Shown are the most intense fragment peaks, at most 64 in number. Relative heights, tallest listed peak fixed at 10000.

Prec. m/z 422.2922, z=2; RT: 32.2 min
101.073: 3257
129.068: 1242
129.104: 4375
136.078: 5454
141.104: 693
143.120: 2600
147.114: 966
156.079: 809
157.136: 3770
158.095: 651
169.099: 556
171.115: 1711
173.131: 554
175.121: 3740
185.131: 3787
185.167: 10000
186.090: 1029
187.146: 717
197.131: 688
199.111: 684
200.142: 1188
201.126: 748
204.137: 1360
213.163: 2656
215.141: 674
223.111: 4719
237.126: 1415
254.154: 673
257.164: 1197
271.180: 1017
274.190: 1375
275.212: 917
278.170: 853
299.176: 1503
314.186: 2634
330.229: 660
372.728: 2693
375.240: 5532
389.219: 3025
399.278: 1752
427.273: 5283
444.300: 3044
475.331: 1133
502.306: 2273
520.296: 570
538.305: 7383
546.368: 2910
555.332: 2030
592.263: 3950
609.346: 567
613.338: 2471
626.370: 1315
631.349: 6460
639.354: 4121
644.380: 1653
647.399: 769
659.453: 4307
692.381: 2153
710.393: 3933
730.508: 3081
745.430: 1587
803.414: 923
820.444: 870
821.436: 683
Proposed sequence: IAIASIKK, probability 90%
Error: +12.9 ppm; Share of listed intensity explained: 15%; Backbone bonds with an ion: 5 of 7; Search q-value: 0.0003; From protein: dextransucrase (KIJ07_01180, A0ABS7V231); Position in protein: 62-69; Neutral mass: 842.570 Da; Residues whose order the peaks leave open: I1-A2, S5-I6
Assignments:
147.114,y1
275.212,y2
475.331,y4
546.368,y5
659.453,y6
330.229,y6^2+
185.131,b2
129.104,y1-H2O
157.136,a2
Likely interfering peptide: KGAGIQATYTVR [z=3] - y1 175.121, b3 257.164, y2 274.190, b4 314.186, y3 375.240, b5 427.273, y4 538.305, b6 555.332, b7 626.370, y5 639.354, y6 710.393

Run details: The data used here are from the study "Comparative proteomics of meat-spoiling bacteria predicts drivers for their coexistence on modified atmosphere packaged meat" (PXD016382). Conditions of this sample: material: bacterial cells; medium: meat simulation medium; time: exponential growth phase. Digest: trypsin. Setup: Q Exactive HF-X, HCD.